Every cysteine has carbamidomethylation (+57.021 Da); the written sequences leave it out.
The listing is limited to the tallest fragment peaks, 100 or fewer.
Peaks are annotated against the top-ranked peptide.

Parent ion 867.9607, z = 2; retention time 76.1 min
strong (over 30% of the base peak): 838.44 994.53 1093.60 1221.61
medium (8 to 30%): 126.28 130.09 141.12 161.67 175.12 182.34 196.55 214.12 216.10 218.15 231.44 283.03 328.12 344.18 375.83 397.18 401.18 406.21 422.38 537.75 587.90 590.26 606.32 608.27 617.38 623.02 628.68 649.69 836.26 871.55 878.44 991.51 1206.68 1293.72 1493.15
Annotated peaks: 175.12 y1 | 214.12 b2 | 838.44 y7 | 994.53 y9 | 1093.60 y10 | 1206.68 y11 | 1293.72 y12
Match: VNNNSLVGVGYTQTLR
Reliability: 0.90
Mods: none
From protein: Non-selective voltage-gated ion channel VDAC2 (VDAC2, A0A671X7H7)
Position in protein: 243-258

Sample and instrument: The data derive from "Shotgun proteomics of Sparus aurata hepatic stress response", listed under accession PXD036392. Species sampled: Sparus aurata. The digestion used trypsin. Measured on Q Exactive.